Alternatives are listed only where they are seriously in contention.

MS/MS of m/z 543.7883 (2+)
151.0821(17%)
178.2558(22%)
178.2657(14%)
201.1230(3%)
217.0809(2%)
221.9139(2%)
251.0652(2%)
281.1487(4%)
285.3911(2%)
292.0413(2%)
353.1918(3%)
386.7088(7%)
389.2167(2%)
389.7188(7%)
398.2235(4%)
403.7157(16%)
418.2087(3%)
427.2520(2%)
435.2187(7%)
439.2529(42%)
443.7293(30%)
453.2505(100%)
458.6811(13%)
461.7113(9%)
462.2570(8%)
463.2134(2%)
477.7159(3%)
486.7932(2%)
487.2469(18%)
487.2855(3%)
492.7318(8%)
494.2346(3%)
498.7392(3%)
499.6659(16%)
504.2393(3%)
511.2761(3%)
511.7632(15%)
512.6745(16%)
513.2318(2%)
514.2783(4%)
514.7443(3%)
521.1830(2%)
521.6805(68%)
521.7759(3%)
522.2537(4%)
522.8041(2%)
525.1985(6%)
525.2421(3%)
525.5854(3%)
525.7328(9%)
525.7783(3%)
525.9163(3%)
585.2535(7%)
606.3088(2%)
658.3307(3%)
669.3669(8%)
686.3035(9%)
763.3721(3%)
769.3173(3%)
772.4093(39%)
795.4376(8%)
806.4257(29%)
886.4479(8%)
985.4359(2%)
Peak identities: 281.1487 y2 +VY; 418.2087 y3 +H; 772.4093 y6 +PTR; 386.7088 y6^2; 886.4479 y7 +N; 443.7293 y7^2; 487.2469 y8^2 +S; 201.1230 b2 +IS; 669.3669 b6; 806.4257 b7 +H; 403.7157 b7^2; 453.2505 b8^2 +V; 658.3307 y5-17; 435.2187 y7-17^2
Sequence: ISNPTRHVY (prob. 0.99)
Precursor error: +0.2 ppm
Explained intensity: 42%
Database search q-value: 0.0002
Order not shown by the fragments: P4-R6

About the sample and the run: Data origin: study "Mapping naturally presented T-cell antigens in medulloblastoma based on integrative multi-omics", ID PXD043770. Sample from Homo sapiens. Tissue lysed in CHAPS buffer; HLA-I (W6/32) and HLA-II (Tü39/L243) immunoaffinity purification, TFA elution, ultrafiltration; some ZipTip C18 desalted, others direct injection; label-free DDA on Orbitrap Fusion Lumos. Recorded for this sample: material: brain tumor tissue; clinical group: medulloblastoma; extract: HLA class I immunoprecipitation (W6/32). No enzymatic digestion preceded the measurement of these peptides. Instrument: Orbitrap Fusion Lumos; fragmentation: CID.